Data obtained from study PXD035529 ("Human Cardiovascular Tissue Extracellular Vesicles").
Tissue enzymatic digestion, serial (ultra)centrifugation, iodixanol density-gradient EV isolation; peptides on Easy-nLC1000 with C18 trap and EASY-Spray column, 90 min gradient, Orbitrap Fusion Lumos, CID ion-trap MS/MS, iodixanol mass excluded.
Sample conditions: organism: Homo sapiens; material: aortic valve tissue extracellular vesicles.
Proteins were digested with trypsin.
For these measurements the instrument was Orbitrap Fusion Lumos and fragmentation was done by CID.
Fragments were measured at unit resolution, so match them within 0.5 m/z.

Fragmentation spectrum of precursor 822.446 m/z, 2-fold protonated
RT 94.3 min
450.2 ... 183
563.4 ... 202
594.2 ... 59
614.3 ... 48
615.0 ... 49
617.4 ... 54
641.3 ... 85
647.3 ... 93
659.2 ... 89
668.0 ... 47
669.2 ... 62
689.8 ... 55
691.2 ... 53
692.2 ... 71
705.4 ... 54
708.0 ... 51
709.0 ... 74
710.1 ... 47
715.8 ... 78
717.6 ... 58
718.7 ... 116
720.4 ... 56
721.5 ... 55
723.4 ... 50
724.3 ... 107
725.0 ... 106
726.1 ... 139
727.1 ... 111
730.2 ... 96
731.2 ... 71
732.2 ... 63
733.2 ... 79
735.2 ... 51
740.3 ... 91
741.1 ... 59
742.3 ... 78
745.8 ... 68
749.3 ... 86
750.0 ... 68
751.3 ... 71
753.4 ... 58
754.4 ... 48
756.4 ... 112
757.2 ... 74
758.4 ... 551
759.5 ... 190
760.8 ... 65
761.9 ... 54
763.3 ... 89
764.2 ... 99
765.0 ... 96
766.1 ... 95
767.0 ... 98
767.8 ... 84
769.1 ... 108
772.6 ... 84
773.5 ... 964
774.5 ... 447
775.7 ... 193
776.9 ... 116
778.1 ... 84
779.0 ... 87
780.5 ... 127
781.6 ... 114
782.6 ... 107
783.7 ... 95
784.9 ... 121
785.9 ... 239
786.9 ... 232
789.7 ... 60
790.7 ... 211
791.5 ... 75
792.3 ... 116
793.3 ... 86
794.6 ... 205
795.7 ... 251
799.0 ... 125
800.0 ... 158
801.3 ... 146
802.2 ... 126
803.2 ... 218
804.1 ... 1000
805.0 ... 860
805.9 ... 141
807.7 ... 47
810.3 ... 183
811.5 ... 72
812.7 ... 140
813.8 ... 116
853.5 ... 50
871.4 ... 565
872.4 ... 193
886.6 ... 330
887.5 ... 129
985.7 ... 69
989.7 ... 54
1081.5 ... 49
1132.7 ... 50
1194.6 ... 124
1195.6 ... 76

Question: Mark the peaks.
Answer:
450.2: y3
563.4: y4
773.5: y6
886.6: y7
985.7: y8
1132.7: y9
617.4: y10 2+
767.0: y13 2+
659.2: b6
758.4: b7
871.4: b8
1194.6: b11
641.3: b6-H2O
740.3: b7-H2O
853.5: b8-H2O
759.5: b7 M+1
774.5: y6 M+1
872.4: b8 M+1
887.5: y7 M+1
1195.6: b11 M+1

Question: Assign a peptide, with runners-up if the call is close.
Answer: [Gln->pyro-Glu]-QLADTM[Oxidation]VLPIIQFR, probability 99%

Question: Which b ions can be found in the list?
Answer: b6, b7, b8 and b11.

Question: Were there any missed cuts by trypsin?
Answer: Zero.

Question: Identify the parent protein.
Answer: DCC-interacting protein 13-beta (APPL2, Q8NEU8, Homo sapiens), residues 106 to 119.